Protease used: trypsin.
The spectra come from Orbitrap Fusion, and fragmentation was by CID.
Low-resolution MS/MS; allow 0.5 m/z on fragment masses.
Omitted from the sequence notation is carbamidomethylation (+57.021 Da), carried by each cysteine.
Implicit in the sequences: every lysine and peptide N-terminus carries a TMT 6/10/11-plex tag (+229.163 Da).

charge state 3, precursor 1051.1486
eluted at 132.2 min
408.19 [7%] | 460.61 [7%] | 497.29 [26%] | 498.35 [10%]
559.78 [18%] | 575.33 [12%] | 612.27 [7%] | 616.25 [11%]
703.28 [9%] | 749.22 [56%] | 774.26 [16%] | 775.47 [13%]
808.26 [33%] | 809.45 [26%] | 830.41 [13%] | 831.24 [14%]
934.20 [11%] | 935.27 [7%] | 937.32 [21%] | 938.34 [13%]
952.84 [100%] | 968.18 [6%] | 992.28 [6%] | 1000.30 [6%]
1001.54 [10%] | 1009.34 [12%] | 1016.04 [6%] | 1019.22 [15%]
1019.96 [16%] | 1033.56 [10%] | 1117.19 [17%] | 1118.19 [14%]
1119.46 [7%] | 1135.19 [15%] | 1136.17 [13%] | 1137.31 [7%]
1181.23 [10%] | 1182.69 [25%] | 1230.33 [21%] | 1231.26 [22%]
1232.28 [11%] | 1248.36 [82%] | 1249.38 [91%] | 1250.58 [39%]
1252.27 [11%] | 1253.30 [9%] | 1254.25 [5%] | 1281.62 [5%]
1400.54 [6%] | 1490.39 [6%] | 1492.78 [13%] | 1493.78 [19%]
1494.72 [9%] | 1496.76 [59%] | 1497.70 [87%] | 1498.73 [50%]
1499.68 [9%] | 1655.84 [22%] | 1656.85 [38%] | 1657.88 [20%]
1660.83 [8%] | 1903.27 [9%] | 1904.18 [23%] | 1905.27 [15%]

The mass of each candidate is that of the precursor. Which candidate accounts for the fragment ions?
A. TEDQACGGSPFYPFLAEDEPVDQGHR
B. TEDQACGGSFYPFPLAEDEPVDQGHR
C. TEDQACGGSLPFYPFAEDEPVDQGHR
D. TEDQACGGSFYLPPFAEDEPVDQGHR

TEDQACGGSLPFYPFAEDEPVDQGHR, option C.

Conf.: confident, 99%
Peak annotations: 497.29 y4 | 498.35 y4 isotope | 575.33 b3 | 612.27 y5 | 703.28 b4 | 749.22 y13++ | 774.26 b5 | 808.26 y7 | 830.41 y14++ | 934.20 b6 | 935.27 b6 isotope | 937.32 y8 | 938.34 y8 isotope | 952.84 y16++ | 1009.34 y17++ | 1248.36 b10 | 1252.27 y11 | 1253.30 y11 isotope | 1492.78 b12 | 1496.76 y13 | 1655.84 b13